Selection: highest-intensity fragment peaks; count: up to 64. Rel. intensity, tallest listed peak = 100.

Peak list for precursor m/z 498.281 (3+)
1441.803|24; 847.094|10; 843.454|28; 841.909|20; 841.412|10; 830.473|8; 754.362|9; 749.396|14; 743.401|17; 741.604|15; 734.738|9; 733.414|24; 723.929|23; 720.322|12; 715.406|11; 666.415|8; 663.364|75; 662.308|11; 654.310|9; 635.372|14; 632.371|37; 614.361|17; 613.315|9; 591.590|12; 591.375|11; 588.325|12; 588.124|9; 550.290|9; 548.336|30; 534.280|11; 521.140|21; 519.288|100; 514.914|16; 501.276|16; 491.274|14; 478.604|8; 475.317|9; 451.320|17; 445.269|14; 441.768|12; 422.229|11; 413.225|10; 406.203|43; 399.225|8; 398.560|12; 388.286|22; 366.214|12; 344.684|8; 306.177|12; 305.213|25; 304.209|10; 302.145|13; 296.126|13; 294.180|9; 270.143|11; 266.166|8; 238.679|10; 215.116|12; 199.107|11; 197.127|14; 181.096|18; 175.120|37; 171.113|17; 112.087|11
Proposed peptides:
* K(tmtpro)DDPTLLSSGR (confidence 0.90)
* (tmtpro)-KDDPTLLSSGR (confidence 0.10)
These differ only in where the modification sits.
Calculated monoisotopic mass: 1491.8218 Da; Intensity explained: 51%; Backbone bonds with an ion: 7 of 10; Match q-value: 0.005; Precursor neutral mass: 1491.821 Da; Stretches of unproven order: K1-D2, S8-G10
Explained peaks (first sequence):
519.288,y5
663.364,b3
406.203,y4
175.120,y1
632.371,y6
548.336,b2
843.454,b5-H2O
305.213,tag ion
733.414,y7
181.096,int. PT-H2O
614.361,y6-H2O
171.113,int. PT-CO
501.276,y5-H2O
635.372,a3
302.145,y3-NH3
215.116,y2-NH3
715.406,y7-H2O
199.107,int. PT
112.087,immonium R-NH3
422.229,b5-H2O^2+
830.473,y8

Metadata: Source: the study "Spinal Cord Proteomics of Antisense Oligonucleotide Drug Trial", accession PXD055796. This one is from Homo sapiens. Protease for the digest: trypsin. Fragment spectra were generated by HCD and measured on Orbitrap Astral.